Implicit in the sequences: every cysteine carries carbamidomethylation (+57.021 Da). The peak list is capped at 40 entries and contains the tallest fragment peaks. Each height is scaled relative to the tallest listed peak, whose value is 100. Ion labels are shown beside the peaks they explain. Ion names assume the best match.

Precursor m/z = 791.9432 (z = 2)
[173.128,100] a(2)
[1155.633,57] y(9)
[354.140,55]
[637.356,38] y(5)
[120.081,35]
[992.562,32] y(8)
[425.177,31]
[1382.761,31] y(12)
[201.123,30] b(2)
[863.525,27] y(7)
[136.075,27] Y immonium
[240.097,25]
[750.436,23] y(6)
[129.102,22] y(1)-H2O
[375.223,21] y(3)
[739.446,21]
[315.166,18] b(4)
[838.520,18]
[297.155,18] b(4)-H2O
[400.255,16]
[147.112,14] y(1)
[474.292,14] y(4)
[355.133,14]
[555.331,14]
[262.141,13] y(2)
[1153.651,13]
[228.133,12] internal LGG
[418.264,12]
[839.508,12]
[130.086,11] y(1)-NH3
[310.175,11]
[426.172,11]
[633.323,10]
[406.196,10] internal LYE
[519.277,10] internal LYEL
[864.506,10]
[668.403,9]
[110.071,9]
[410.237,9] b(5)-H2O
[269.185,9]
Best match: SLGGLYELIYVLDK
Estimated confidence: firm
Modified residues: none
Chemical formula: C75H119N15O22
Calculated mass: 1581.8654 Da
Precursor error: +4.1 ppm
Explained intensity: 62%
Protein: Complement component C9 (C9, P02748)
Residues: 351-364
Protein's organism: Homo sapiens
Neutral mass: 1581.872 Da
Order not fixed by the main ion series: S1-L2

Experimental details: This one is from Homo sapiens. Plasma proteomics of biologic-naive axial spondyloarthritis patients before and during treatment with the TNF inhibitor adalimumab, sampled at baseline, day 3-5, week 2 and week 14. Patients were classified as responders or non-responders by ASAS20 at week 14 to find markers of treatment effect and response. Recorded for this sample: material: depleted plasma; treatment: adalimumab; clinical group: axial spondyloarthritis, non-responder. Digested with trypsin. Instrument used: Q Exactive HF.